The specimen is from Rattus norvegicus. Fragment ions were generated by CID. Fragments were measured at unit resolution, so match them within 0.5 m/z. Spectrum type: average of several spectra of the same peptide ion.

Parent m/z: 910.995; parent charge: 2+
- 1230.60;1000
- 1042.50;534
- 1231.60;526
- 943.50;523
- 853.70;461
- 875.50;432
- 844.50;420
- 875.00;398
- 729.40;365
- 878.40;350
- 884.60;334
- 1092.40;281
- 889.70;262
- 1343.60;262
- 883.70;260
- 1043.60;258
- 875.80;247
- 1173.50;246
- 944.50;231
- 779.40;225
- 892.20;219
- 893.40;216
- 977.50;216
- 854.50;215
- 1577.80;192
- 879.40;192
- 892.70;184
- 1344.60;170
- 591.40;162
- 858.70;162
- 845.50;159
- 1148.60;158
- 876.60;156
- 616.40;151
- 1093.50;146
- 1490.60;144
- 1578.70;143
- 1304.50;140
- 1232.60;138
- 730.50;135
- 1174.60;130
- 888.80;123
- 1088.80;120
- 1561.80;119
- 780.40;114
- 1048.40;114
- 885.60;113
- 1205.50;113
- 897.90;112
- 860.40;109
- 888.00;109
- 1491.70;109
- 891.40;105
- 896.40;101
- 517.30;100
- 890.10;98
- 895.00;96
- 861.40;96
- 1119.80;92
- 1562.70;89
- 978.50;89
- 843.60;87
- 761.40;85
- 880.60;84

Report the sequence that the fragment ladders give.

The precursor's neutral mass is 1819.975 Da, given m/z 910.995 and charge 2+.

Starting from water plus a proton (19.018), the y series reads from the C-terminus:
y(n) 517.30: +498.28 = an unread stretch
y(n) 616.40: +99.10 = V
y(n) 729.40: +113.00 = L/I
y(n) 844.50: +115.10 = D
y(n) 943.50: +99.00 = V
y(n) 1042.50: +99.00 = V
y(n) 1173.50: +131.00 = M
y(n) 1230.60: +57.10 = G
y(n) 1343.60: +113.00 = L/I
y(n) 1490.60: +147.00 = F
y(n) 1577.80: +87.20 = S
Step from the final y ion to the whole peptide (MH+): 243.18 = possibly D + K/Q, or E + N, or G + W, or R + S

b series read N-terminus first; origin at a proton (1.007):
b(n) 591.40: +590.39 = an unread stretch
b(n) 779.40: +188.00 = possibly G + M, or S + T
b(n) 878.40: +99.00 = V
b(n) 977.50: +99.10 = V
b(n) 1092.40: +114.90 = D
b(n) 1205.50: +113.10 = L/I
b(n) 1304.50: +99.00 = V
b(n) 1561.80: +257.30 = possibly A + W, or E + K/Q, or R + T
Between the last b ion and the whole peptide (MH+ - H2O): 241.17 = possibly K/Q + L/I

Reading, N- to C-terminus: [243.18]SFLGMVVDLV[257.30][241.17] (unresolved stretches are given as masses). Any L could be I.

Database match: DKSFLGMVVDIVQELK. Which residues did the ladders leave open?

243.18 = DK (calculated 243.122)
257.30 = QE (calculated 257.101)
241.17 = LK (calculated 241.179)
Calculated mass 1819.975 Da; observed 1819.975 Da.

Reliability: 99%
Fragment matches:
517.30 y4
591.40 b5
616.40 y5
729.40 y6
730.50 y6 iso1
761.40 b7-H2O
779.40 b7
780.40 b7 iso1
844.50 y7
845.50 y7 iso1
853.70 y15++
860.40 b8-H2O
878.40 b8
879.40 b8 iso1
943.50 y8
944.50 y8 iso1
977.50 b9
978.50 b9 iso1
1042.50 y9
1043.60 y9 iso1
1092.40 b10
1093.50 b10 iso1
1173.50 y10
1174.60 y10 iso1
1205.50 b11
1230.60 y11
1231.60 y11 iso1
1304.50 b12
1343.60 y12
1344.60 y12 iso1
1490.60 y13
1491.70 y13 iso1
1561.80 b14
1562.70 b14 iso1
1577.80 y14
1578.70 y14 iso1